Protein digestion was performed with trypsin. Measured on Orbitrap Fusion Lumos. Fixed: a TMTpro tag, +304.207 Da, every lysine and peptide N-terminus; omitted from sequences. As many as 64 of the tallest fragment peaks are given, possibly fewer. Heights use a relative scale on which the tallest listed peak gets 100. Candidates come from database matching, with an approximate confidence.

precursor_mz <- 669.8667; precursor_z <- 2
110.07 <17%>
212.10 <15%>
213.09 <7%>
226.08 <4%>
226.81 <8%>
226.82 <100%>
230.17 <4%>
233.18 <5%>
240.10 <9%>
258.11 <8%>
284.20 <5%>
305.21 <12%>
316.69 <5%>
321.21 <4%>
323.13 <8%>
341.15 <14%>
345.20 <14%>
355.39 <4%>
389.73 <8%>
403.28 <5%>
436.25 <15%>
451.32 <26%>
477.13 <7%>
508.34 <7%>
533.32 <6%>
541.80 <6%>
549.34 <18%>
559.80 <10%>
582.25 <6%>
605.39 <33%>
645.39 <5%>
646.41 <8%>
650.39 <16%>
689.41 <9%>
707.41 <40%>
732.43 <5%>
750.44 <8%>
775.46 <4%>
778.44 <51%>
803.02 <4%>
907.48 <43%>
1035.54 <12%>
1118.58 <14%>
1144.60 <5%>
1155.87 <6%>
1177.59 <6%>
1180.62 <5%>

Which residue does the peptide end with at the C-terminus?
A (alanine).

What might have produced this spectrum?
MITGAEQTIA, probability 99%

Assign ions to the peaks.
- 240.10: int. GAE-H2O
- 258.11: int. GAE
- 305.21: whole tag
- 436.25: b1
- 549.34: b2
- 650.39: b3
- 707.41: b4
- 750.44: a5
- 778.44: b5
- 907.48: b6
- 1035.54: b7
- 1118.58: b8-H2O

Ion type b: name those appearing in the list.
b1, b2, b3, b4, b5, b6 and b7.

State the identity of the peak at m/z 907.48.
The ion at m/z 907.48 is b6, corresponding to the first 6 residues (MITGAE), charge 1+.

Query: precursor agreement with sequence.
The mass error is +0.2 ppm, as the calculated m/z is 669.8665.